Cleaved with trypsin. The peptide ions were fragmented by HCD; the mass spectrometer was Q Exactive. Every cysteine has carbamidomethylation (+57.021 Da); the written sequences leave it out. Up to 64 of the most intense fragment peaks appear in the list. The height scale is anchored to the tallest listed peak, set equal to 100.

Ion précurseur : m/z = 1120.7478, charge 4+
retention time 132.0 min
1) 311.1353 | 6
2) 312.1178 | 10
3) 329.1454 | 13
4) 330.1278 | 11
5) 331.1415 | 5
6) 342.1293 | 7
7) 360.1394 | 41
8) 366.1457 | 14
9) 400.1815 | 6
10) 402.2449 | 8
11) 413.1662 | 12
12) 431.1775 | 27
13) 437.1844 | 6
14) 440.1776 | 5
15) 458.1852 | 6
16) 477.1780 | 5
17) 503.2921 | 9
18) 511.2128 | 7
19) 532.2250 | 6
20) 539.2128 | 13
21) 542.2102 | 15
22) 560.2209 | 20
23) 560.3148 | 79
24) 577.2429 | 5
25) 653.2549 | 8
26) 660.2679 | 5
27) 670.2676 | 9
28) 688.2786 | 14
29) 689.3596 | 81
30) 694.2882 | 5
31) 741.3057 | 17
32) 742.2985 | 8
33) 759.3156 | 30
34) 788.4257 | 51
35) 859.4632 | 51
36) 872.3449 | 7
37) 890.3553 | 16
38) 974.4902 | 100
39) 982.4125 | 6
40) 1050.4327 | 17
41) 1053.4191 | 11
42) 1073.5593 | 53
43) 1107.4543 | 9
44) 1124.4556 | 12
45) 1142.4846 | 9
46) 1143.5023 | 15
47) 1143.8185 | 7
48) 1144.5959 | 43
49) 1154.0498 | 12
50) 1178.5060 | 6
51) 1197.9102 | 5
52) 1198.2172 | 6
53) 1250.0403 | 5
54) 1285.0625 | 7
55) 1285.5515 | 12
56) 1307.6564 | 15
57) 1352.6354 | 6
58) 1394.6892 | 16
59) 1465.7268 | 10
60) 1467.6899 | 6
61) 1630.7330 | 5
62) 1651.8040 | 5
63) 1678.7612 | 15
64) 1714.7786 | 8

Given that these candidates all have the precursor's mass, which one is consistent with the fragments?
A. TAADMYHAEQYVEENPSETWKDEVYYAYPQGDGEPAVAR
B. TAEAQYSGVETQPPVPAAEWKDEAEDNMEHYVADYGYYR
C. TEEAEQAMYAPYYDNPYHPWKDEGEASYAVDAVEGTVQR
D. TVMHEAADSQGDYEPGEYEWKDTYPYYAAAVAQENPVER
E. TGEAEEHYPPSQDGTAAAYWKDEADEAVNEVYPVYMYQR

Option C. Count the b and y ions that match: 2 for A, 0 for B, 24 for C, 0 for D and 0 for E.

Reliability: very strong
Ions assigned: 402.2449 -> y3, 503.2921 -> y4, 560.3148 -> y5, 689.3596 -> y6, 788.4257 -> y7, 859.4632 -> y8, 974.4902 -> y9, 1073.5593 -> y10, 1144.5959 -> y11, 1307.6564 -> y12, 1394.6892 -> y13, 1465.7268 -> y14, 1651.8040 -> y16, 1154.0498 -> y21^2+, 1352.6354 -> y24^2+, 1678.7612 -> y29^2+, 360.1394 -> b3, 431.1775 -> b4, 560.2209 -> b5, 688.2786 -> b6, 759.3156 -> b7, 890.3553 -> b8, 1053.4191 -> b9, 1124.4556 -> b10, 342.1293 -> b3-18, 413.1662 -> b4-18, 542.2102 -> b5-18, 670.2676 -> b6-18, 741.3057 -> b7-18, 872.3449 -> b8-18, 532.2250 -> a5, 311.1353 -> internal-AEQ-18, 312.1178 -> internal-EEA-18, 329.1454 -> internal-AEQ, 330.1278 -> internal-EEA, 331.1415 -> internal-QAM, 366.1457 -> internal-AMY, 400.1815 -> internal-AEQA, 437.1844 -> internal-AMYA, 458.1852 -> internal-EAEQ, 539.2128 -> internal-PYYD, 653.2549 -> internal-PYYDN